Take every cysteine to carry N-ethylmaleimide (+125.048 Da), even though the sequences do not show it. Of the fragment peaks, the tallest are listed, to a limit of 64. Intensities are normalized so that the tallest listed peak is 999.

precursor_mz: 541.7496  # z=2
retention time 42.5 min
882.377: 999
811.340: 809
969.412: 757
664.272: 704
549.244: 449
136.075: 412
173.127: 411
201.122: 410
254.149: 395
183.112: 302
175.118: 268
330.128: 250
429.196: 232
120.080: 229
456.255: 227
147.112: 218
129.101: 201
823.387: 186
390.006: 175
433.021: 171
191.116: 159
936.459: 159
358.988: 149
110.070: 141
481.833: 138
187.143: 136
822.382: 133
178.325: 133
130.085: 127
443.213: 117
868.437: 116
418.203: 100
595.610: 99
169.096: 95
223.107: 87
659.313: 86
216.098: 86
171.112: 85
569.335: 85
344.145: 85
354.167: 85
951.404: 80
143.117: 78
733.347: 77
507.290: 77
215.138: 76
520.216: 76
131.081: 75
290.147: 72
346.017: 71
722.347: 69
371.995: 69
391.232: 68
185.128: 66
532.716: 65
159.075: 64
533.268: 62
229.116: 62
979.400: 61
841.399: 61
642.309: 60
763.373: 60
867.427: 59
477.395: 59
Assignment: LSAFDMQDR
Posterior probability: 0.99
Modified residues: none | Chemical formula: C45H71N13O16S | Theoretical neutral mass: 1081.4862 Da | Intensity explained: 52% | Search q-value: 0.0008 | Precursor neutral mass: 1081.485 Da
Peak assignments: immonium F (120.080), internal SA-CO (131.081), internal SA (159.075), a2 (173.127), y1 (175.118), b2-H2O (183.112), b2 (201.122), b3-H2O (254.149), y2 (290.147), y3 (418.203), y4 (549.244), y5 (664.272), y6 (811.340), y7 (882.377), y8-H2O (951.404), y8 (969.412)

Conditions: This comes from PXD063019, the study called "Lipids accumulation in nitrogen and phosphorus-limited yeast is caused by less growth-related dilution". The study covers Yarrowia lipolytica and Rhodotorula toruloides. Sample details: strain: IFO0880; material: cells; method: label-free data-dependent acquisition, Orbitrap Fusion Lumos. Enzyme used for proteolysis: trypsin. Which fragmentation method? HCD.